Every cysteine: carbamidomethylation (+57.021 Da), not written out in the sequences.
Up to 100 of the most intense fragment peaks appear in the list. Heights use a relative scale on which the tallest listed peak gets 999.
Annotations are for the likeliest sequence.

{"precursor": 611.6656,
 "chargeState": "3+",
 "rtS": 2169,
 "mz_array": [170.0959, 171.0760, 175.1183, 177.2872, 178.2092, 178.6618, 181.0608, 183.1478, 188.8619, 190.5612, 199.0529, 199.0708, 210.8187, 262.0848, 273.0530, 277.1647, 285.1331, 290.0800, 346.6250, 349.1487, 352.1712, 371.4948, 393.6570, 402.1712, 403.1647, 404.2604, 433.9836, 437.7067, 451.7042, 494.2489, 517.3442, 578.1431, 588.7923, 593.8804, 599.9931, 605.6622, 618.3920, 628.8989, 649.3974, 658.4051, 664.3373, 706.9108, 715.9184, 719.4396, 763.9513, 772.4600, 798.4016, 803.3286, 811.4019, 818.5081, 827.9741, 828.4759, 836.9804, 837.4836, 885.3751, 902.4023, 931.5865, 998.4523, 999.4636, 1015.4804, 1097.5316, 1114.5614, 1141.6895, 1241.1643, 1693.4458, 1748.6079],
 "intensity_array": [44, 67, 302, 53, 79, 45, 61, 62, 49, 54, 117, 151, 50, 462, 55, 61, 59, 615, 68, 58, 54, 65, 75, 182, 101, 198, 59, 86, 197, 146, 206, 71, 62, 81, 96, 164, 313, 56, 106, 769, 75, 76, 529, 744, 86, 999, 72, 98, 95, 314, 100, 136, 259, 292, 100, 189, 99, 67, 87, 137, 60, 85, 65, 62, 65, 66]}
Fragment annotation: {"175.1183": "y1+", "404.2604": "y3+", "517.3442": "y4+", "618.3920": "y5+", "719.4396": "y6+", "818.5081": "y7+", "931.5865": "y8+", "593.8804": "y10++", "658.4051": "y11++", "715.9184": "y12++", "772.4600": "y13++", "836.9804": "y14++", "290.0800": "b2+", "403.1647": "b3+", "803.3286": "b6+", "402.1712": "b6++", "902.4023": "b7+", "451.7042": "b7++", "1015.4804": "b8+", "1114.5614": "b9+", "649.3974": "y11-H2O++", "706.9108": "y12-H2O++", "763.9513": "y13-NH3++", "827.9741": "y14-H2O++", "828.4759": "y14-NH3++", "393.6570": "b6-NH3++", "885.3751": "b7-NH3+", "998.4523": "b8-NH3+", "1097.5316": "b9-NH3+", "262.0848": "a2+", "605.6622": "precursor-H2O+++", "837.4836": "y14++ iso1"}
Shortlist:
1) CELDERVLVTTLTKR (99%)
Mods: only the fixed ones; Molecular formula: C77H137N23O26S; Monoisotopic mass: 1831.9826 Da; Bonds covered: 13 of 14; Protein: UvrABC system protein B (uvrB, A5FHX1); Protein positions: 441-455; Taxon: Flavobacterium johnsoniae; Residues whose order the peaks leave open: T13-K14

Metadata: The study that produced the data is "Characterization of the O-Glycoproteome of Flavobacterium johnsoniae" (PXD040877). The sample was taken from Flavobacterium johnsoniae UW101. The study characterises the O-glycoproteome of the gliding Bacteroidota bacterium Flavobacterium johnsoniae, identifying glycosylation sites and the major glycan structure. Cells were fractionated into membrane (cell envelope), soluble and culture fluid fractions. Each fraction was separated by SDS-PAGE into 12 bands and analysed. Sample conditions: strain: UW101; extract: SDS-PAGE gel bands, trypsin digest. Digestion: trypsin. Instrument: Orbitrap Fusion Lumos.